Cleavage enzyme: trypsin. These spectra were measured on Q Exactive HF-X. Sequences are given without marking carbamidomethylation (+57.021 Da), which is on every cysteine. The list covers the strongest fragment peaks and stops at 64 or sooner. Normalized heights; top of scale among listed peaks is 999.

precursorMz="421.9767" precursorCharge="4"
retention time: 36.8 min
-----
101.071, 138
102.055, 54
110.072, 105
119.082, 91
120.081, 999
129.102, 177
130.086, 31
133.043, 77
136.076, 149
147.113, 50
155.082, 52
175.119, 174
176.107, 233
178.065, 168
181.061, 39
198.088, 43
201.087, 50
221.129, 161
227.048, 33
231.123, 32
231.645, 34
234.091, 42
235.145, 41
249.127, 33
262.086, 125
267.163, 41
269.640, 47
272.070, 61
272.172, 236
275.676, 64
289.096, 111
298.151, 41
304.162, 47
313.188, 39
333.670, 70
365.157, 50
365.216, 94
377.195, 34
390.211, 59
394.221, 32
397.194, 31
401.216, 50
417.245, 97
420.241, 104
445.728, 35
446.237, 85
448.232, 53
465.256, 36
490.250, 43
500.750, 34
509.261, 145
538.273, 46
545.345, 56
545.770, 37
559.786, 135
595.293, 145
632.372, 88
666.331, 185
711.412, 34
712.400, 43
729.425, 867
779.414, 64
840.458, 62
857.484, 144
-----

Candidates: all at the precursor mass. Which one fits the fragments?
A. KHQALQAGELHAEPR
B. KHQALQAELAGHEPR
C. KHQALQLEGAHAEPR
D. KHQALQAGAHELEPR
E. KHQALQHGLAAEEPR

B

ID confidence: 99%
Fragment ions: [(101.071, "immonium Q"), (102.055, "immonium E"), (110.072, "immonium H"), (175.119, "y1"), (269.640, "y4 2+"), (272.172, "y2"), (298.151, "y5 2+"), (313.188, "int(QAL)"), (333.670, "y6 2+"), (377.195, "b3-NH3"), (390.211, "y7 2+"), (394.221, "b3"), (401.216, "y3"), (445.728, "y8-H2O 2+"), (448.232, "b4-NH3"), (465.256, "b4"), (490.250, "y9 2+"), (538.273, "y4"), (545.770, "y10-NH3 2+"), (595.293, "y5"), (666.331, "y6"), (779.414, "y7")]